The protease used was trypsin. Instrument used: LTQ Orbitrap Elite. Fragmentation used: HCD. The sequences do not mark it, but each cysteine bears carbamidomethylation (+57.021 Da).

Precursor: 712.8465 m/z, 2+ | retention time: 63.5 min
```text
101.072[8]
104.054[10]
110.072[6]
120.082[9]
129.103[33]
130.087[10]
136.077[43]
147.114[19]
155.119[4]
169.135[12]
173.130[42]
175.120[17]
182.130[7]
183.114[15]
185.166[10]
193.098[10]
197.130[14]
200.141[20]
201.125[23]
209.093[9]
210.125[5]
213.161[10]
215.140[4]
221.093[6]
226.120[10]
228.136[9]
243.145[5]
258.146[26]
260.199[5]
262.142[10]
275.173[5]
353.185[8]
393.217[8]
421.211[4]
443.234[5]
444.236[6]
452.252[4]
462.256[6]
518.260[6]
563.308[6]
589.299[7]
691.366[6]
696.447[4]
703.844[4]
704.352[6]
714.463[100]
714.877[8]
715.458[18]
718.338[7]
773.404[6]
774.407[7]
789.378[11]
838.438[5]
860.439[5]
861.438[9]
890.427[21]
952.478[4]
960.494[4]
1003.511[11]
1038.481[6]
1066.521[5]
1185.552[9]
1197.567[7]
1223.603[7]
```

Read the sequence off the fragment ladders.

Precursor (2+) at m/z 712.8465: neutral mass 1423.678 Da.

Starting from water plus a proton (19.018), the y series reads from the C-terminus:
y1 147.114: +128.096 = K
y2 262.142: +115.028 = D
y4 462.256: +200.114 = a gap that fits L/I + S, or T + V (order open)
y5 563.308: +101.052 = T
y6 691.366: +128.058 = Q
y7 838.438: +147.072 = F
y8 952.478: +114.040 = N
y9 1066.521: +114.043 = N
y10 1197.567: +131.046 = M
Spacing between the final y ion and MH+: 227.12 = a gap that fits A + R, or L/I + N, or Q + V (order open)

From these steps alone: [227.12]MNNFQT[200.114]DK.

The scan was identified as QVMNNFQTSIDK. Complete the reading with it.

Gap 227.12 -> QV (227.127)
Gap 200.114 -> SI (200.116)
Its calculated mass is 1423.677 Da, and the precursor gives 1423.678.

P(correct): 99%
Marked peaks:
a1 101.072
M immonium 104.054
F immonium 120.082
y1-H2O 129.103
y1-NH3 130.087
y1 147.114
a2 200.141
b2-H2O 210.125
b2 228.136
y2 262.142
y4 462.256
y5 563.308
y6 691.366
p-H2O^2 703.844
p-H2O^2+i 704.352
y7 838.438
y8 952.478
y9 1066.521
y10 1197.567
Probably co-isolated: SLGYLTAEANEQK, 2+, precursor 712.36. Ions: b2 201.125, b3 258.146, y2 275.173, b4 421.211, y4 518.260, y5 589.299, y6 718.338, y7 789.378, y8 890.427, y9 1003.511, y11 1223.603